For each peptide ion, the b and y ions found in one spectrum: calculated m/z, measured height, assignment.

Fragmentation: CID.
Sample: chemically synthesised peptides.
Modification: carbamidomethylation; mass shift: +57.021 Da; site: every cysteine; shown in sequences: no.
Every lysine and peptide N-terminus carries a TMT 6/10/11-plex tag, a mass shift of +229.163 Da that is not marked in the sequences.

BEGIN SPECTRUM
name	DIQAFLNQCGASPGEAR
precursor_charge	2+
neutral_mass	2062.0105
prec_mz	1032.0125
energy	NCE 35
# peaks
804.445: 100 [b5]
586.340: 99 [b3]
1146.496: 86 [y11]
657.377: 81 [b4]
1259.580: 75 [y12]
1406.648: 69 [y13]
917.529: 68 [b6]
1477.685: 62 [y14]
345.197: 56 [b1]
529.273: 53 [y5]
1534.752: 44 [b12]
458.281: 42 [b2]
904.394: 41 [y9]
744.363: 33 [y8]
1447.720: 33 [b11]
1605.744: 33 [y15]
616.305: 32 [y6]
1159.631: 32 [b8]
1718.828: 31 [y16]
1817.869: 22 [b15]
1319.661: 15 [b9]
1376.683: 13 [b10]
687.342: 10 [y7]
803.376: 10 [y15++]
1888.906: 9 [b16]
630.294: 4 [y12++]
432.220: 3 [y4]
1032.453: 3 [y10]
1688.826: 3 [b14]
372.685: 1 [y8++]
375.199: 1 [y3]
516.730: 1 [y10++]
859.918: 1 [y16++]
END SPECTRUM

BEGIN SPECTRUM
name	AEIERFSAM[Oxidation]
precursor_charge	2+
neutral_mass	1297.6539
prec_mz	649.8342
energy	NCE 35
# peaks
567.311: 100 [b8++]
430.250: 37 [b2]
627.292: 30 [y5]
672.377: 29 [b4]
869.419: 19 [y7]
414.742: 17 [b5++]
543.334: 16 [b3]
301.207: 15 [b1]
531.793: 12 [b7++]
998.461: 12 [y8]
488.277: 11 [b6++]
471.191: 8 [y4]
756.334: 7 [y6]
828.478: 4 [b5]
1133.615: 4 [b8]
237.090: 3 [y2]
324.122: 3 [y3]
1062.578: 3 [b7]
435.213: 1 [y7++]
975.546: 1 [b6]
END SPECTRUM

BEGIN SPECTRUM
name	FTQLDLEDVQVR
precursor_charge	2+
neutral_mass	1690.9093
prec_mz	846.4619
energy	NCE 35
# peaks
501.314: 100 [y4]
1191.609: 77 [b8]
858.468: 59 [y7]
834.456: 56 [b5]
616.341: 18 [y5]
1076.583: 18 [b7]
1315.685: 18 [y11]
606.345: 16 [b3]
973.495: 14 [y8]
377.239: 13 [b1]
719.429: 13 [b4]
1086.579: 11 [y9]
947.540: 10 [b6]
1290.678: 9 [b9]
478.286: 8 [b2]
1214.638: 8 [y10]
1418.736: 7 [b10]
1517.805: 7 [b11]
607.822: 5 [y10++]
745.384: 5 [y6]
402.246: 3 [y3]
274.187: 1 [y2]
END SPECTRUM